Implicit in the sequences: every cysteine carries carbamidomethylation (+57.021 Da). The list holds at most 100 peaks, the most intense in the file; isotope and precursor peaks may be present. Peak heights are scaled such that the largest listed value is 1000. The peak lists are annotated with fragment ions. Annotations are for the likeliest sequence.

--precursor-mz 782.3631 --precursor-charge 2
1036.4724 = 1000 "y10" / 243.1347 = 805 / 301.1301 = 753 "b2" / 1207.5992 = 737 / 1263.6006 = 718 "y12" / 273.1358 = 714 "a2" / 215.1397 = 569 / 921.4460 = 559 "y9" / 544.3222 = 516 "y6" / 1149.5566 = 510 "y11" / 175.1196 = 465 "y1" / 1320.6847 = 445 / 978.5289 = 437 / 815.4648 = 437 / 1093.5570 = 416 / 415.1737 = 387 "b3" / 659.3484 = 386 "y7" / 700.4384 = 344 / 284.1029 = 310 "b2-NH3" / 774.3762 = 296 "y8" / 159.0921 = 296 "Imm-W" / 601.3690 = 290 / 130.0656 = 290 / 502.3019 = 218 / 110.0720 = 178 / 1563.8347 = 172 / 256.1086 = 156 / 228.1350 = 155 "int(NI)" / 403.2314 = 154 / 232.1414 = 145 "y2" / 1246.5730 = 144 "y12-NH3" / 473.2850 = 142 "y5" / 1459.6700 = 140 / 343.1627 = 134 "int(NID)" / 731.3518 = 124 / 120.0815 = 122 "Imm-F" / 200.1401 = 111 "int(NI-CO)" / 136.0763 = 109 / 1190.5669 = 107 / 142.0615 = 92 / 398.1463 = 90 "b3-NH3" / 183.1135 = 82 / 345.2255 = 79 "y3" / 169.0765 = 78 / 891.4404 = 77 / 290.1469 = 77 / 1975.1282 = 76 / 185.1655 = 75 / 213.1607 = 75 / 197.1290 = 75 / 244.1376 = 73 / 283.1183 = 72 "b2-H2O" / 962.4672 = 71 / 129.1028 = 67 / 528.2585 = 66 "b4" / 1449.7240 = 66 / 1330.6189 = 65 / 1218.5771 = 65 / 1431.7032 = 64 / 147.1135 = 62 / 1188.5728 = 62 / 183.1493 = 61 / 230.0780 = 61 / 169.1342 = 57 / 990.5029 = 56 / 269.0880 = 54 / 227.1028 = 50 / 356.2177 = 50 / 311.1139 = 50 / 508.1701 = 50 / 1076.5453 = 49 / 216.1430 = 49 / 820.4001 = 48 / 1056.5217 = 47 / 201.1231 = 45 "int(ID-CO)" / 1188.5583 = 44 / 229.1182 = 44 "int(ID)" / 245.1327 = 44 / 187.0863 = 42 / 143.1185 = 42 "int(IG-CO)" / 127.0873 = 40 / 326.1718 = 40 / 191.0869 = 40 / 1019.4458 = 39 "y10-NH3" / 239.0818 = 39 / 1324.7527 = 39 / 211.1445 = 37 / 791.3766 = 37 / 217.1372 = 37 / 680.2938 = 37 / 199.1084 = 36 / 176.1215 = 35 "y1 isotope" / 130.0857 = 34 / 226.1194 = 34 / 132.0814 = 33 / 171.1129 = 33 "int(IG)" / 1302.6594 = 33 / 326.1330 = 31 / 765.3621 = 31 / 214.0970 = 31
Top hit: NWNIDFDDAGAIGR - 0.99
Mods: none
Theoretical neutral mass: 1562.7114 Da
Cleavages seen: 11 of 13
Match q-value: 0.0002
Protein: Glycine--tRNA ligase (glyQS, A0ABY3Z8X4)
Organism: Streptomyces rimosus
Residues the ladder does not order: N1-W2, G10-A11

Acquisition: Sampled organism(s): Streptomyces rimosus subsp. rimosus. Conditions of this sample: material: cells. Proteins were digested with trypsin. The spectra were recorded on Q Exactive HF. Where isotope peaks gave a fragment's charge, it was converted to its singly charged m/z.